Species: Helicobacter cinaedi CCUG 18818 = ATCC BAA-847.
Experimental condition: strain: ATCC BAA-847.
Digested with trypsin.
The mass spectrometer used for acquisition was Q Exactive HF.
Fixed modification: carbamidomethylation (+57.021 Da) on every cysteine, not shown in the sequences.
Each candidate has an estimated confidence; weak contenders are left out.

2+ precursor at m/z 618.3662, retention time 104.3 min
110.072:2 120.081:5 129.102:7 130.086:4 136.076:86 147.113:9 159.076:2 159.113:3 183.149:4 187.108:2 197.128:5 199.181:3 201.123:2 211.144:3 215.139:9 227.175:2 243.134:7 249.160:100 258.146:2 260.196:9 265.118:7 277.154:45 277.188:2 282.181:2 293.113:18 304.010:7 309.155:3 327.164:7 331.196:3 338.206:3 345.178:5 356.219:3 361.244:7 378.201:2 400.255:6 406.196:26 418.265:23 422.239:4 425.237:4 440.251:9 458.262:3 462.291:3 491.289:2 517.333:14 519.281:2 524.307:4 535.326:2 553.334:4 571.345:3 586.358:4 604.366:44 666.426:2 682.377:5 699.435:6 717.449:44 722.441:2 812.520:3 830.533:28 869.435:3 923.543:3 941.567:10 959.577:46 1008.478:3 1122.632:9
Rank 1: LYEILSVGTIK
Conf.: 99%
Other possibilities: -
PTMs: none; Elemental formula: C58H98N12O17; Error: +0.5 ppm; Matched intensity: 87%; Protein match: acylphosphatase (HCBAA847_0694, A0AAI8QGG3); Observed mass: 1234.718 Da; Order not fixed by the main ion series: none
Assigned peaks: y1-H2O (129.102); y1-NH3 (130.086); immonium Y (136.076); y1 (147.113); internal-GT (159.076); internal-SV-CO (159.113); internal-SV (187.108); internal-TI-H2O (197.128); internal-IL-CO (199.181); internal-LS (201.123); internal-TI (215.139); internal-IL (227.175); internal-EI (243.134); a2 (249.160); internal-VGT (258.146); y2 (260.196); internal-YE-CO (265.118); b2 (277.154); internal-YE (293.113); internal-EIL-H2O (338.206); internal-SVGT (345.178); internal-EIL (356.219); y3 (361.244); a3 (378.201); y4-H2O (400.255); b3 (406.196); y4 (418.265); a4 (491.289); y5 (517.333); b4 (519.281); y6-H2O (586.358); y6 (604.366); y7-H2O (699.435); y7 (717.449); y8-H2O (812.520); y8 (830.533); y9-H2O (941.567); y9 (959.577); y10 (1122.632)